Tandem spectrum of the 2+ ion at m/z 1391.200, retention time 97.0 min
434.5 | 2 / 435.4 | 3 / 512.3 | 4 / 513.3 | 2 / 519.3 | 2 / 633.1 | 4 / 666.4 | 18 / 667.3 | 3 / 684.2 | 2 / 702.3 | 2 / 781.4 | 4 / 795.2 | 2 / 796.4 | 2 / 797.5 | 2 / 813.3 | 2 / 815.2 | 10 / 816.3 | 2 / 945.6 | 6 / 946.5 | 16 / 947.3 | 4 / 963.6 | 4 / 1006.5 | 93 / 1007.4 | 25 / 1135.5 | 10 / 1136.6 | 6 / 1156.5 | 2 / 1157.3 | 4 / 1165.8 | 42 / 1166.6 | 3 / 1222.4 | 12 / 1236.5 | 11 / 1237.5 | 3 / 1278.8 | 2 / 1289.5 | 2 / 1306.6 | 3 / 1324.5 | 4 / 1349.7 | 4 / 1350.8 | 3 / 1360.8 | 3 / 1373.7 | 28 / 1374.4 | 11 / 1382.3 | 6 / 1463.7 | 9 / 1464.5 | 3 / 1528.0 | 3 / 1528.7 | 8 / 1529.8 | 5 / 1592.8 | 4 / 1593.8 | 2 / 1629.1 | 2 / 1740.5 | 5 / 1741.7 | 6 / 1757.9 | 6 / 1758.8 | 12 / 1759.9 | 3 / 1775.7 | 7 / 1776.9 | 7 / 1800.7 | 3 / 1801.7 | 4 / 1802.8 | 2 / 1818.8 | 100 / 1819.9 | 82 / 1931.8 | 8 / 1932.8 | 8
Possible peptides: {"QPLIPTSLIPEENLTEPQDFESQR": "99%"}
Calculated monoisotopic mass: 2780.3869 Da; Matched intensity: 78%; Protein's organism: Saccharomyces cerevisiae; Neutral mass: 2780.385 Da; Order not shown by the fragments: Q1-P2, P5-L8, P10-E11, P17-Q18, E21-R24
Fragment assignments: b4-NH3 at 435.4, y4 at 519.3, y5 at 666.4, y5 isotope at 667.3, y6 at 781.4, b9-H2O at 945.6, b9-NH3 at 946.5, b9-NH3 isotope at 947.3, b9 at 963.6, y8 at 1006.5, y8 isotope at 1007.4, y9 at 1135.5, y9 isotope at 1136.6, y20++ at 1165.8, y21++ at 1222.4, y10 at 1236.5, y10 isotope at 1237.5, y22++ at 1278.8, y11 at 1349.7, y11 isotope at 1350.8, prec-H2O++ at 1382.3, y12 at 1463.7, y12 isotope at 1464.5, y13 at 1592.8, y13 isotope at 1593.8, b16-H2O at 1757.9, b16-NH3 at 1758.8, b16-NH3 isotope at 1759.9, y15-H2O at 1800.7, y15 at 1818.8, y15 isotope at 1819.9, y16 at 1931.8, y16 isotope at 1932.8

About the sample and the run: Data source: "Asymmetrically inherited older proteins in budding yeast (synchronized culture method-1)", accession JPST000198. The sample was sourced from Saccharomyces cerevisiae. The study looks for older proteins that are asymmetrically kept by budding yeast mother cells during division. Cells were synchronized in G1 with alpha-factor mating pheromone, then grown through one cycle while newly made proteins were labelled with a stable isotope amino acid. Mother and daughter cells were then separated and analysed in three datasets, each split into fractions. Sample conditions: material: daughter cells; treatment: alpha-factor synchronization; time: one cell cycle after G1 release; fraction: fraction 2. Cleaved with trypsin. Spectrometer: LTQ Orbitrap. The fragment scans are low resolution (about ±0.5 m/z).